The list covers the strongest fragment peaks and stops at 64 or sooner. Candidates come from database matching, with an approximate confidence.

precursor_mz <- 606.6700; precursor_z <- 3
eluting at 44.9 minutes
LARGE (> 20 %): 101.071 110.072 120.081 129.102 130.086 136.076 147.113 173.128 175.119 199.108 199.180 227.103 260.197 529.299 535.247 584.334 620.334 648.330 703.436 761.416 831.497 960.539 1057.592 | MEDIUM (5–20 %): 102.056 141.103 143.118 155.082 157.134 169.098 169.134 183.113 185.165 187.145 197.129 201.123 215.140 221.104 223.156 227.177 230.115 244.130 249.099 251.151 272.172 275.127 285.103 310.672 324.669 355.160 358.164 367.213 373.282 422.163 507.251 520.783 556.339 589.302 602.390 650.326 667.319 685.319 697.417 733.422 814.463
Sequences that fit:
1. ILM(+15.99)HHIPEQTTQLLK: very high, 99%
Modified residues: oxidation on M3
Formula: C81H136N22O23S
Theoretical neutral mass: 1816.9869 Da
Explained intensity: 70%
Backbone bonds with an ion: 10 of 14
Protein match: Vacuolar protein sorting-associated protein 11 homolog (VPS11, Q9H270)
Protein's organism: Homo sapiens
Peak annotations: y(1) (147.113) | y(2) (260.197) | y(3) (373.282) | y(3)++ (187.145) | y(5) (602.390) | y(6) (703.436) | y(7) (831.497) | y(8) (960.539) | y(9) (1057.592) | y(9)++ (529.299) | b(2) (227.177) | b(5) (648.330) | b(5)++ (324.669) | b(6) (761.416) | y(1)-H2O (129.102) | y(1)-NH3 (130.086) | y(7)-NH3 (814.463) | y(9)-NH3++ (520.783) | b(5)-CH4SO (584.334) | b(6)-CH4SO (697.417) | b(11)-H2O++ (650.326) | a(2) (199.180) | a(5) (620.334) | a(6) (733.422) | internal PE-CO (199.108) | internal HI-CO (223.156) | internal PE (227.103) | internal QT (230.115) | internal HI (251.151) | internal HH (275.127) | internal M(+15.99)H (285.103) | internal PEQ (355.160) | internal M(+15.99)HH (422.163) | internal LM(+15.99)HH (535.247) | internal PEQTTQ (685.319) | immonium Q (101.071) | immonium E (102.056) | immonium H (110.072)

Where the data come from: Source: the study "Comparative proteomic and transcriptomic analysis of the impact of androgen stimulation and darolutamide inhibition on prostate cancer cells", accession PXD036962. Species of origin: Homo sapiens. The sample: strain: VCaP; material: prostate cancer cell line. Proteolysis was carried out with trypsin. Fragmentation was carried out by HCD, with Q Exactive Plus as the instrument.